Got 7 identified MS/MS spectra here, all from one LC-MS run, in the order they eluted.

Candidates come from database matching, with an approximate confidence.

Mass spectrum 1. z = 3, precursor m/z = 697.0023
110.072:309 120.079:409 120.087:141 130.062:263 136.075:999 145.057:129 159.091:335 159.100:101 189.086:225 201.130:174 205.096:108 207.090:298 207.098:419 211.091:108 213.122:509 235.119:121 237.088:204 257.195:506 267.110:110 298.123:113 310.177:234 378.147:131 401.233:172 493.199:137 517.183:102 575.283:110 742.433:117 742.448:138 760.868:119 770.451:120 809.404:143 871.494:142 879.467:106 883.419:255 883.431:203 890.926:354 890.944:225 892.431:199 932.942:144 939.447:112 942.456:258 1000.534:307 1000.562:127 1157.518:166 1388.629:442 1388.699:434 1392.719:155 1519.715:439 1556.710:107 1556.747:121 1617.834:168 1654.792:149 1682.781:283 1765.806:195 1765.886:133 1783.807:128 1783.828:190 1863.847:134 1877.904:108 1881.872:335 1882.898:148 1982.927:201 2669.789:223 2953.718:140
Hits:
- LKGKSEVEEWSDMYTVTS: 90%
Modifications: none; Calculated monoisotopic mass: 2087.9721 Da; Measured neutral mass: 2087.985 Da
Fragment assignments: 136.075 = imm. Y, 159.091 = imm. W, 189.086 = y2-H2O, 207.098 = y2, 742.448 = b7, 871.494 = b8, 883.419 = b15-H2O++, 932.942 = b16-H2O++, 1000.534 = b9, 1519.715 = b13, 1654.792 = a14, 1682.781 = b14, 1765.806 = b15-H2O, 1783.828 = b15, 1882.898 = b16

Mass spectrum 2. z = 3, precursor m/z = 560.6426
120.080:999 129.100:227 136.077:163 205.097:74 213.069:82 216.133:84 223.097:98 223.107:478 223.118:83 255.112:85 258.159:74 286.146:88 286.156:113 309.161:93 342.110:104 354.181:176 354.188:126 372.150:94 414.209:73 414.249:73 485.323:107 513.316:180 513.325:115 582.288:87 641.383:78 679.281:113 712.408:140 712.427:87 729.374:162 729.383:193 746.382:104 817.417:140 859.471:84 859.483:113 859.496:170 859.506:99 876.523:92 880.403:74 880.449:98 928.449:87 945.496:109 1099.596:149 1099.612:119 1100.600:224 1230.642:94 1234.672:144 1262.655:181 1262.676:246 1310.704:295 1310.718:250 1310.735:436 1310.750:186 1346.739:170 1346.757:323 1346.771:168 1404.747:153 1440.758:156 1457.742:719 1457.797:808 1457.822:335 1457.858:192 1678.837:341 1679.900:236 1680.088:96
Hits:
- KVWVQAFKVEGGQFG: 90%
Modifications: none; Calculated monoisotopic mass: 1678.8831 Da; Measured neutral mass: 1678.906 Da
Fragment assignments: 120.080 = imm. F, 205.097 = y2-H2O, 223.107 = y2, 372.150 = internal EGGQ, 414.209 = internal WVQ, 414.249 = b3, 485.323 = a4, 513.316 = b4, 641.383 = b5, 712.408 = b6, 729.383 = b13++, 859.483 = b7, 1440.758 = b13-NH3, 1457.797 = b13, 1679.900 = precursor

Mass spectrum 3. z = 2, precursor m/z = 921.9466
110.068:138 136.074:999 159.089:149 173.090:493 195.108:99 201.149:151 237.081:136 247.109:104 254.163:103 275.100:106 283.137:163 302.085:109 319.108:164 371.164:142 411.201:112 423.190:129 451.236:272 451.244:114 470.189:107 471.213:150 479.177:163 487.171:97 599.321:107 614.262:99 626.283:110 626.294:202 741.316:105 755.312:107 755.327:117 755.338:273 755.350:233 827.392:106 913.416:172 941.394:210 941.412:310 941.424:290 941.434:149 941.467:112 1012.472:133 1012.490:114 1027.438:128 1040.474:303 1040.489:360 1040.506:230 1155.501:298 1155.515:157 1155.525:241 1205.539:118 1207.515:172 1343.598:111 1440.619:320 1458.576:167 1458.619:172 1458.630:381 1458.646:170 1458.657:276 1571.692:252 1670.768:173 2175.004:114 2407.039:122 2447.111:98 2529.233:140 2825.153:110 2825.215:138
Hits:
- RPGGEEEWVDSSELVPG: 99%
Modifications: none; Calculated monoisotopic mass: 1841.8432 Da; Measured neutral mass: 1841.879 Da
Fragment assignments: 159.089 = imm. W, 173.090 = y2, 254.163 = b2, 470.189 = internal PGGEE, 471.213 = b8++, 626.294 = b6, 755.327 = b7, 827.392 = b15-NH3++, 913.416 = precursor-NH3++, 941.412 = b8, 1012.490 = a9, 1040.474 = b9, 1155.501 = b10, 1440.619 = b13-H2O, 1458.619 = b13, 1571.692 = b14, 1670.768 = b15

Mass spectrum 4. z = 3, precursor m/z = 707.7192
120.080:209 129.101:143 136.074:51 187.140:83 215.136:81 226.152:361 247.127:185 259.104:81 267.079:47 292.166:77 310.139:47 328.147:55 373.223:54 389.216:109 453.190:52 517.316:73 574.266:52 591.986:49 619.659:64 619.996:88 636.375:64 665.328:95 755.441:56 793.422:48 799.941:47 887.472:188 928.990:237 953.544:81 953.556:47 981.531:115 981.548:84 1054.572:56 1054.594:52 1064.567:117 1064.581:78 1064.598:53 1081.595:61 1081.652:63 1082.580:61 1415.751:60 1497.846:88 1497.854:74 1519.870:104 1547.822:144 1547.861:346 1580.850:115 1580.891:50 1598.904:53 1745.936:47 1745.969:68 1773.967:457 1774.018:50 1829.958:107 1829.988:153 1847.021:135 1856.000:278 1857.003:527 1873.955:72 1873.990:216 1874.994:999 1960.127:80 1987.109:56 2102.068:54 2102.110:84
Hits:
- [+42.0106]-SFPKYKPSSLRTLPETLD: 90%
Modifications: acetylation on the N-terminus; Calculated monoisotopic mass: 2120.1154 Da; Measured neutral mass: 2120.136 Da
Fragment assignments: 120.080 = imm. F, 136.074 = imm. Y, 187.140 = internal TL-CO, 215.136 = internal TL, 226.152 = internal PK, 247.127 = y2, 259.104 = b2-H2O, 292.166 = internal KY, 310.139 = internal PET-H2O, 328.147 = internal PET, 373.223 = internal FPK, 389.216 = internal PKY, 517.316 = internal PKYK, 574.266 = y5, 665.328 = b5, 793.422 = b6, 887.472 = b15++, 928.990 = b16-H2O++, 1064.567 = b9, 1519.870 = a13, 1547.861 = b13, 1745.969 = a15, 1773.967 = b15, 1847.021 = a16, 1857.003 = b16-H2O, 1874.994 = b16

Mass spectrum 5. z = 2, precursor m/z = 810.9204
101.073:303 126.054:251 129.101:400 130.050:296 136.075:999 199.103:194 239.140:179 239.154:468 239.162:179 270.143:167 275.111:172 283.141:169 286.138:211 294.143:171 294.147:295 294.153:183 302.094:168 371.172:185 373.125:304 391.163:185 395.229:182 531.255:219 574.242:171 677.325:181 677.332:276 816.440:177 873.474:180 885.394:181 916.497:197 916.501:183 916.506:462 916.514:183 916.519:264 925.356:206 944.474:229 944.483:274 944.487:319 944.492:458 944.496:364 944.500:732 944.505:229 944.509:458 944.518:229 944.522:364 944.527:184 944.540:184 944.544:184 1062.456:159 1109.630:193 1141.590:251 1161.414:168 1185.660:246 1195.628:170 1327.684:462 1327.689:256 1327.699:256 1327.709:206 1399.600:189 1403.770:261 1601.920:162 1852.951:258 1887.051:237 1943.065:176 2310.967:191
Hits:
- DAVLRFNGAPTANFQ: 90%
Modifications: none; Calculated monoisotopic mass: 1619.8056 Da; Measured neutral mass: 1619.826 Da
Fragment assignments: 101.073 = imm. Q, 130.050 = y1-NH3, 286.138 = b3, 294.143 = y2, 391.163 = y3-NH3, 677.325 = y6, 816.440 = b7, 873.474 = b8, 916.501 = a9, 944.496 = b9, 1195.628 = b12-H2O, 1327.684 = b13

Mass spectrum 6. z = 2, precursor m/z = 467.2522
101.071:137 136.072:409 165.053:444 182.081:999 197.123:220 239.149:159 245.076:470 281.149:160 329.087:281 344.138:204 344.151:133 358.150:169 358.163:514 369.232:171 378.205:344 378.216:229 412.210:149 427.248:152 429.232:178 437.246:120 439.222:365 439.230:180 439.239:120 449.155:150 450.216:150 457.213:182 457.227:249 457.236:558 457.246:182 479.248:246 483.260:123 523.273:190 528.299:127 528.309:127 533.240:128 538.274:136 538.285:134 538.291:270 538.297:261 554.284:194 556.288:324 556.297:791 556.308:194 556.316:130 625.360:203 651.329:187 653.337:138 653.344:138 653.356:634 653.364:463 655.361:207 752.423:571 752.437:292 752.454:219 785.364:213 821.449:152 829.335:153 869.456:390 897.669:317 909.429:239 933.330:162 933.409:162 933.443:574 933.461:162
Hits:
- EDIVVPVY: 99%
Modifications: none; Calculated monoisotopic mass: 932.4855 Da; Measured neutral mass: 932.490 Da
Fragment assignments: 182.081 = y1, 245.076 = b2, 281.149 = y2, 358.163 = b3, 378.205 = y3, 427.248 = internal DIVV, 429.232 = a4, 439.222 = b4-H2O, 457.227 = b4, 528.299 = a5, 538.285 = b5-H2O, 556.297 = b5, 625.360 = a6, 653.356 = b6, 752.423 = b7

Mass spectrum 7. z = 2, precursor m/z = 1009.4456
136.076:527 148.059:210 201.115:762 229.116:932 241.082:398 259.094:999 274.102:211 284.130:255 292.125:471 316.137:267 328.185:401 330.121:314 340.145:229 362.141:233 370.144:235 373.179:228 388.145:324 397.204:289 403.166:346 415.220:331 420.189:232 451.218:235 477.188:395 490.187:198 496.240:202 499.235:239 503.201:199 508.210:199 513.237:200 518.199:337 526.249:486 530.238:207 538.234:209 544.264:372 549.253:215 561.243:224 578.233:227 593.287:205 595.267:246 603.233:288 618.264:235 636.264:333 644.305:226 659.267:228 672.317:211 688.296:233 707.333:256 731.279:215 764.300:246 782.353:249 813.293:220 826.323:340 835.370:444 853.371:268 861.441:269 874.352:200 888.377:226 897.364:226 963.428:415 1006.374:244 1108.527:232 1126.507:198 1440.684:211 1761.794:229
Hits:
- DLVSEYQQYQDATAEEE: 99%
Modifications: none; Calculated monoisotopic mass: 2016.8436 Da; Measured neutral mass: 2016.877 Da
Fragment assignments: 136.076 = imm. Y, 148.059 = y1, 229.116 = b2, 259.094 = y2-H2O, 292.125 = internal YQ, 328.185 = b3, 373.179 = internal ATAE, 388.145 = y3-H2O, 397.204 = b4-H2O, 415.220 = b4, 420.189 = internal YQQ, 477.188 = y4, 508.210 = internal SEYQ, 526.249 = b5-H2O, 544.264 = b5, 578.233 = y5, 707.333 = b6, 764.300 = y7, 835.370 = b7, 874.352 = y8-H2O, 963.428 = b8, 1108.527 = b9-H2O, 1126.507 = b9, 1440.684 = b12

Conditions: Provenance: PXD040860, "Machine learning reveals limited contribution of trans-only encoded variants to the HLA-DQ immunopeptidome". Organism of origin: Homo sapiens. The sample: run type: fraction series; strain: IHW09061; material: HLA-homozygous B lymphoblastoid cells; medium: RPMI with 15% fetal bovine serum and sodium pyruvate; extract: HLA-DQ-bound peptides (SPVL3 antibody affinity eluate); fraction: RP-HPLC fraction 22. Enzyme: none (no digestion step). Spectrometer: TripleTOF 5600.